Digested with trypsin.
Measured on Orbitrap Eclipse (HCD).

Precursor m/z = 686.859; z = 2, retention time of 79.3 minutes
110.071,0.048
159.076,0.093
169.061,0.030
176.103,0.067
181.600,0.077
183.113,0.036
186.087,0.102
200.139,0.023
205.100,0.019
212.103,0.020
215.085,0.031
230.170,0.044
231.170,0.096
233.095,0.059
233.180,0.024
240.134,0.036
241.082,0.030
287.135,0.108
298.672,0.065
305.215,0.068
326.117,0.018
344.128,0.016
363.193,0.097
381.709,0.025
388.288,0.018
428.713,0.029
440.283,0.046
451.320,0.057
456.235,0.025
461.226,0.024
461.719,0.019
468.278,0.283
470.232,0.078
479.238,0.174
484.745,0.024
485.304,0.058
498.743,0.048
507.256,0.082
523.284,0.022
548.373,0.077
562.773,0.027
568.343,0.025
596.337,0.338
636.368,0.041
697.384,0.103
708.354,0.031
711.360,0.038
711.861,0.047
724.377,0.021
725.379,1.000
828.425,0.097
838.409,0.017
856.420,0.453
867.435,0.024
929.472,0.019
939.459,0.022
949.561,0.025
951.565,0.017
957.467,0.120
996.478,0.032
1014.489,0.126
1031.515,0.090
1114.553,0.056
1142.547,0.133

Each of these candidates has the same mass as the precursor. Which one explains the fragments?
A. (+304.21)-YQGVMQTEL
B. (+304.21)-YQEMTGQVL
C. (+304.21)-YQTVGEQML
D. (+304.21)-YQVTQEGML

B - (+304.21)-YQEMTGQVL. How many b and y ions match? 2 for A, 8 for B, 3 for C and 2 for D.

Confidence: 0.99
Identified fragments: 231.170 (y2), 468.278 (b1), 596.337 (b2), 725.379 (b3), 856.420 (b4), 957.467 (b5), 1014.489 (b6), 1142.547 (b7), 708.354 (b3-NH3), 838.409 (b4-H2O), 939.459 (b5-H2O), 996.478 (b6-H2O), 440.283 (a1), 568.343 (a2), 697.384 (a3), 828.425 (a4), 929.472 (a5), 1114.553 (a7), 159.076 (TG internal), 186.087 (GQ internal), 205.100 (MT-CO internal), 215.085 (MT-H2O internal), 233.095 (MT internal), 287.135 (TGQ internal), 305.215 (tag ion)